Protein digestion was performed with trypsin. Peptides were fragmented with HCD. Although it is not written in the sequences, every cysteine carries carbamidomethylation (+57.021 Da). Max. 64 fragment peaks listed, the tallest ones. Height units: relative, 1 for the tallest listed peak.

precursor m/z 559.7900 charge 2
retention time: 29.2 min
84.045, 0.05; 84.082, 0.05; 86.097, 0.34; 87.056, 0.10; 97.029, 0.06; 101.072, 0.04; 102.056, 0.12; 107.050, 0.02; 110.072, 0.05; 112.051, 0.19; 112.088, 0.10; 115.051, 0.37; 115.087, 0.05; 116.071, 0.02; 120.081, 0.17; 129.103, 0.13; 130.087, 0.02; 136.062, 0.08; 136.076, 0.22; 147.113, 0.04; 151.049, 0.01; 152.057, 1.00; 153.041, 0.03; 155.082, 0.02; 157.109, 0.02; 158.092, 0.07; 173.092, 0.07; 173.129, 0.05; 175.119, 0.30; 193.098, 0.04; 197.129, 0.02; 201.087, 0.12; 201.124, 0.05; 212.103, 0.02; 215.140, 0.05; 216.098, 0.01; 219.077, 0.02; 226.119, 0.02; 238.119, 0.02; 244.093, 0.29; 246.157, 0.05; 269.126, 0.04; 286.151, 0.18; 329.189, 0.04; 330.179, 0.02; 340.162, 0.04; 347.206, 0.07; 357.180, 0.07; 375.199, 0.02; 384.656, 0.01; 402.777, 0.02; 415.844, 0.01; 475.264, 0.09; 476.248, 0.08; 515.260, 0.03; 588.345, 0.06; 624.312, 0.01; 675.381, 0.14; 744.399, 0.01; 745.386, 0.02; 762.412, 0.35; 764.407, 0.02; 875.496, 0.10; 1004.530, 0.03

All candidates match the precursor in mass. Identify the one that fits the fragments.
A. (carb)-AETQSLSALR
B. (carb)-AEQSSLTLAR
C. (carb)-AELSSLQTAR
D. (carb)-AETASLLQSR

(carb)-AELSSLQTAR, option C. Matched b and y ions by option: 5 for A, 6 for B, 12 for C and 5 for D.

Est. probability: 90%
Identified fragments:
115.051,b1
762.412,y7
86.097,immonium L/I
175.119,y1
244.093,b2
675.381,y6
102.056,immonium E
87.056,a1
112.088,immonium R-NH3
875.496,y8
475.264,y4
173.092,TA internal
158.092,y1-NH3
347.206,y3
357.180,b3
588.345,y5
84.045,immonium E-H2O
201.124,LS internal
246.157,y2
173.129,LS-CO internal
101.072,immonium Q
1004.530,y9
155.082,TA-H2O internal
157.109,y1-H2O
745.386,y7-NH3
330.179,y3-NH3
216.098,a2
744.399,y7-H2O